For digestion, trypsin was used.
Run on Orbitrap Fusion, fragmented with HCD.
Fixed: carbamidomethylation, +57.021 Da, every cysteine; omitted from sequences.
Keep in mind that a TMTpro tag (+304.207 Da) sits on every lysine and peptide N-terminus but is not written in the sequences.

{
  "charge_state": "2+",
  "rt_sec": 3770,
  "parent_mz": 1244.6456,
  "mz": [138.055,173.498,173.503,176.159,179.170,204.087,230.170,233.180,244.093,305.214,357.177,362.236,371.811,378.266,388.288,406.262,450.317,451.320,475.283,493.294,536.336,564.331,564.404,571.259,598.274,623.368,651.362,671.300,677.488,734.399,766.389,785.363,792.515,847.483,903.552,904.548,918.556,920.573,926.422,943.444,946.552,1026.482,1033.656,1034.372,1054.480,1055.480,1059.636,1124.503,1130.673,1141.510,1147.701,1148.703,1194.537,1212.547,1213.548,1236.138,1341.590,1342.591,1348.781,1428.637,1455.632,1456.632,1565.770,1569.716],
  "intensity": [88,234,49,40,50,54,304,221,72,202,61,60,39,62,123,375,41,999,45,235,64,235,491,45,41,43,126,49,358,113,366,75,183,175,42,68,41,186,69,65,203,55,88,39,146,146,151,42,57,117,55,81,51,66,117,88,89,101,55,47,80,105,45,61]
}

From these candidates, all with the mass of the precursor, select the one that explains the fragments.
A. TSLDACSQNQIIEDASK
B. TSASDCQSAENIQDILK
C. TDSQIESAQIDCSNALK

Candidate B. b and y ions matched: 3 for A, 18 for B and 3 for C.

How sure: 99%
Marked peaks: 244.093 is internal EN | 305.214 is whole tag | 357.177 is internal ENI | 378.266 is a1 | 406.262 is b1 | 451.320 is y1 | 475.283 is b2-H2O | 493.294 is b2 | 536.336 is a3 | 564.331 is b3 | 564.404 is y2 | 623.368 is a4 | 651.362 is b4 | 677.488 is y3 | 766.389 is b5 | 792.515 is y4 | 903.552 is y5-NH3 | 920.573 is y5 | 926.422 is b6 | 1026.482 is a7 | 1033.656 is y6 | 1054.480 is b7 | 1055.480 is b7+i | 1130.673 is y7-NH3 | 1141.510 is b8 | 1147.701 is y7 | 1194.537 is b9-H2O | 1212.547 is b9 | 1236.138 is p-NH3^2 | 1341.590 is b10 | 1342.591 is b10+i | 1455.632 is b11 | 1456.632 is b11+i